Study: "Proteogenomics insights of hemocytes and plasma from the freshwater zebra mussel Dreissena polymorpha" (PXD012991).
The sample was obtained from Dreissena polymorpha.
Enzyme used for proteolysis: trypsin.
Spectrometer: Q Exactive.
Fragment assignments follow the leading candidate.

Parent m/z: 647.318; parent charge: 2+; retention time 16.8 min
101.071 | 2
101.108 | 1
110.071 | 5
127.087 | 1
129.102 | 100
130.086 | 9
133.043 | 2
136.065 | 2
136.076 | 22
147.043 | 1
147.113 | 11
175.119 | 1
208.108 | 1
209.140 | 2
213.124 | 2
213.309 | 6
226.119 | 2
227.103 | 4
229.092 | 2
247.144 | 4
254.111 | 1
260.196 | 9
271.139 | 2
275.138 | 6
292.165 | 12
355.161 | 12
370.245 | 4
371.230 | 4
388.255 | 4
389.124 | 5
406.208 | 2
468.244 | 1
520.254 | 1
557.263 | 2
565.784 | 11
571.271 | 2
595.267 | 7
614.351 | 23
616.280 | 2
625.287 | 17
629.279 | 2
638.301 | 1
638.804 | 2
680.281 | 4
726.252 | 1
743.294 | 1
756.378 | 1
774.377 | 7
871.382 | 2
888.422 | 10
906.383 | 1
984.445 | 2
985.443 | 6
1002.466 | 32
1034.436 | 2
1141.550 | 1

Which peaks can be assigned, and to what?
147.113 [y1+], 260.196 [y2+], 388.255 [y3+], 614.351 [y5+], 774.377 [y6+], 888.422 [y7+], 1002.466 [y8+], 565.784 [y9++], 292.165 [b2+], 406.208 [b3+], 520.254 [b4+], 680.281 [b5+], 906.383 [b7+], 1034.436 [b8+], 129.102 [y1-H2O+], 130.086 [y1-NH3+], 370.245 [y3-H2O+], 371.230 [y3-NH3+], 985.443 [y8-NH3+], 275.138 [b2-NH3+], 638.804 [precursor-NH3++], 227.103 [int PE], 229.092 [int NN], 355.161 [int PEQ], 389.124 [int NNC[Carbamidomethyl]], 468.244 [int PEQL], 101.071 [immonium Q], 101.108 [immonium K], 133.043 [immonium C(cam)], 136.076 [immonium Y]

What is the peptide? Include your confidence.
* YKNNC[Carbamidomethyl]PEQLK [confident, 99%]

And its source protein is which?
MD-2-related lipid-recognition domain-containing protein (DPMN_188865, A0A9D4DSZ5), residues 140 to 149.

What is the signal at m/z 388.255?
The peak at m/z 388.255 is assigned to y3+, which represents the last 3 residues (QLK), charge 1+.

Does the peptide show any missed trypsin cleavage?
1, C-terminal to K2.

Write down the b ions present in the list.
b2, b3, b4, b5, b7 and b8.